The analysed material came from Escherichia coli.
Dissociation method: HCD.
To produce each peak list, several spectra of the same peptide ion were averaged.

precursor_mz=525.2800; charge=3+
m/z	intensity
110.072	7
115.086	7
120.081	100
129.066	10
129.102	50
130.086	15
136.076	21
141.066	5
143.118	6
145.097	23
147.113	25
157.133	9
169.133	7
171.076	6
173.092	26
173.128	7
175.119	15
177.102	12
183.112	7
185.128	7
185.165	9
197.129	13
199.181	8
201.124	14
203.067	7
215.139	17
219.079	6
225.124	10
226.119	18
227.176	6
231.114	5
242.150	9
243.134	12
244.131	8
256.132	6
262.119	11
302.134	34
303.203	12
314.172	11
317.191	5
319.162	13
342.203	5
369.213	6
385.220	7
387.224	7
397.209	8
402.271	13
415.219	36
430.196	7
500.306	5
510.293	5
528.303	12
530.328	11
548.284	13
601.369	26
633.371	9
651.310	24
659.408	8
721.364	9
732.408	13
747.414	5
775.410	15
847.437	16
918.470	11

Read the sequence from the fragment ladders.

For precursor m/z 525.2800 and charge 3+: neutral mass 1572.818 Da.

y series | from C-terminus | start H2O + H+ (19.018):
y1 147.113: +128.095 = K
y 303.203: +156.090 = a gap that may be R, or G + V (this step gives no order)
y 402.271: +99.068 = V
y 530.328: +128.057 = Q
y 601.369: +71.041 = A
y 732.408: +131.039 = M
y 847.437: +115.029 = D
y 918.470: +71.033 = A
From the last y ion up to MH+: 655.36 = residues not identified by this step

b series, read from the N-terminus, starting from a proton (1.007):
b2 173.092: +172.085 = a gap that may be A + T (this step gives no order)
b3 302.134: +129.042 = E
b4 415.219: +113.085 = L/I
b5 528.303: +113.084 = L/I

Joining the ladders at b 528.303 and y 918.470: 128.06 = Q

From these steps alone: {172.085}ELLQADMAQV{156.090}K. L stands for leucine or isoleucine, which have the same mass.

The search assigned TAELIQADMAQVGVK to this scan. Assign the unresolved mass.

172.085: TA, 172.085 by calculation
156.090: GV, 156.090 by calculation
Its calculated mass is 1572.818 Da, and the precursor gives 1572.818.

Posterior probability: 99%
Identified fragments: 129.102 (y_1-H2O), 415.219 (b_4), 302.134 (b_3), 173.092 (b_2), 601.369 (y_6), 147.113 (y_1), 145.097 (a_2), 847.437 (y_8), 130.086 (y_1-NH3), 732.408 (y_7), 402.271 (y_4), 303.203 (y_3), 528.303 (b_5), 918.470 (y_9), 530.328 (y_5), 314.172 (internal AEL), 397.209 (b_4-H2O), 387.224 (a_4), 510.293 (b_5-H2O), 500.306 (a_5)